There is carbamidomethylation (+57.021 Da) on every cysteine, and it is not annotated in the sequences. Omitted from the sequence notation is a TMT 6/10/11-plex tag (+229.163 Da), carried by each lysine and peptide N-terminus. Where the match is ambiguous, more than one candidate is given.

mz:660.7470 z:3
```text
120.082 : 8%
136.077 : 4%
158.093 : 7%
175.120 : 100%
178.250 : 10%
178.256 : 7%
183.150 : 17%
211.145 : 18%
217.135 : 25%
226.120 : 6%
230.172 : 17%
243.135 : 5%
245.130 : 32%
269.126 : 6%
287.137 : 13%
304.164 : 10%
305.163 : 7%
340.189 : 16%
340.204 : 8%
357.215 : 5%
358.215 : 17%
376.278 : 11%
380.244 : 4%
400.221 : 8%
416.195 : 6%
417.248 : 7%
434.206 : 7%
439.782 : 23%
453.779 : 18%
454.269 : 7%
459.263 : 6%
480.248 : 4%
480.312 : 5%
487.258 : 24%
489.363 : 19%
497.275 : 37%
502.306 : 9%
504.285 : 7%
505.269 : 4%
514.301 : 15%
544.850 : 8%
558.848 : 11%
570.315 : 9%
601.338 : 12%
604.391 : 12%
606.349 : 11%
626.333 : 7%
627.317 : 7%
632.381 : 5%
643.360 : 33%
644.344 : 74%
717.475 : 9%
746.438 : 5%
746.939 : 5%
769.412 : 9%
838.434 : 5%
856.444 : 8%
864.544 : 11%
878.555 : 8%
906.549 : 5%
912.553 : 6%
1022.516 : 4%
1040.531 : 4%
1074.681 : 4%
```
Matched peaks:
120.082 imm(F)
230.172 intact tag
376.278 y1
380.244 b3^2+
453.779 b4^2+
480.312 y6-H2O^2+
489.363 y2
502.306 b5^2+
558.848 b6^2+
604.391 y3
632.381 b7^2+
717.475 y4
746.438 b9^2+
746.939 b9^2+ isotope
864.544 y5
878.555 a4
906.549 b4
1074.681 y7
Proposed sequence: DKGFPIFLDLK
Confidence in the match: 0.99
Lower-ranked matches: none in contention
Modified residues: only the fixed ones | Formula: C87[13C]12H157N16[15N]3O22 | Monoisotopic mass: 1979.2064 Da | Share of listed intensity explained: 20% | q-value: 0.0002 | From protein: Orotidine 5'-phosphate decarboxylase (pyrF, B8FT07) | Protein positions: 60-70 | Species: Desulfitobacterium hafniense

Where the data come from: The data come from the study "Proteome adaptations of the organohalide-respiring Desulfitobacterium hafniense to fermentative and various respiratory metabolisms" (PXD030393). Organism: Desulfitobacterium hafniense DCB-2. Experimental condition: strain: DCB-2; material: cells; extract: OFF-Gel peptide fraction; fraction: 07. Enzyme: trypsin. Run on Orbitrap Fusion Lumos, fragmented with HCD.